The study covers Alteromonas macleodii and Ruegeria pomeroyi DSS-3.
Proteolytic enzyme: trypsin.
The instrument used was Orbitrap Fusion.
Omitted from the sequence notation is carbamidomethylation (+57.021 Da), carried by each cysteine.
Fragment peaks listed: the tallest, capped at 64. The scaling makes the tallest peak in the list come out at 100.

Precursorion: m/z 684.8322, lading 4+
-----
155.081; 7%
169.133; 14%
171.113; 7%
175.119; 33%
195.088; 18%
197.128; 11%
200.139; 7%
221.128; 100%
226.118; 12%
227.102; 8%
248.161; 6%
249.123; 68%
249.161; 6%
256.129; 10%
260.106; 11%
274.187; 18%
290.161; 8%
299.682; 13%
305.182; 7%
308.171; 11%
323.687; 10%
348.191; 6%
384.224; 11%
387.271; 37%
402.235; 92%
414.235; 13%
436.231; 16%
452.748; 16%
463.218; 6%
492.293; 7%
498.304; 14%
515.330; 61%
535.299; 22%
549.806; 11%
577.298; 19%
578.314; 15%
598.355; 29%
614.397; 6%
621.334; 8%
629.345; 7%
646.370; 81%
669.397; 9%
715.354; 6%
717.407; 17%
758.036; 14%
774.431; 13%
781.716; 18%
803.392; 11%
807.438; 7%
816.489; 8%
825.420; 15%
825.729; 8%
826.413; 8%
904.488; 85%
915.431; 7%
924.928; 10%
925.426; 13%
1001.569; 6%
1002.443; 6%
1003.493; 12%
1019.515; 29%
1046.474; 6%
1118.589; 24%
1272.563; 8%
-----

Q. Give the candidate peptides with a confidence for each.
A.
#1 VAKDYPEVELSHMYADNGAMQLVR [secure]

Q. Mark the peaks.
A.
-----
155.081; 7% unknown
169.133; 14% unknown
171.113; 7% b2
175.119; 33% y1
195.088; 18% unknown
197.128; 11% unknown
200.139; 7% unknown
221.128; 100% unknown
226.118; 12% unknown
227.102; 8% unknown
248.161; 6% unknown
249.123; 68% unknown
249.161; 6% unknown
256.129; 10% unknown
260.106; 11% int GAM
274.187; 18% y2
290.161; 8% unknown
299.682; 13% unknown
305.182; 7% unknown
308.171; 11% unknown
323.687; 10% y5(2+)
348.191; 6% unknown
384.224; 11% unknown
387.271; 37% y3
402.235; 92% unknown
414.235; 13% b4
436.231; 16% y8-NH3(2+)
452.748; 16% unknown
463.218; 6% unknown
492.293; 7% unknown
498.304; 14% y4-NH3
515.330; 61% y4
535.299; 22% unknown
549.806; 11% unknown
577.298; 19% b5
578.314; 15% unknown
598.355; 29% unknown
614.397; 6% unknown
621.334; 8% unknown
629.345; 7% y5-NH3
646.370; 81% y5
669.397; 9% unknown
715.354; 6% unknown
717.407; 17% y6
758.036; 14% unknown
774.431; 13% y7
781.716; 18% unknown
803.392; 11% b7
807.438; 7% unknown
816.489; 8% unknown
825.420; 15% unknown
825.729; 8% unknown
826.413; 8% unknown
904.488; 85% unknown
915.431; 7% unknown
924.928; 10% b16(2+)
925.426; 13% b16(2+) 13C
1001.569; 6% unknown
1002.443; 6% unknown
1003.493; 12% y9
1019.515; 29% unknown
1046.474; 6% unknown
1118.589; 24% unknown
1272.563; 8% unknown
-----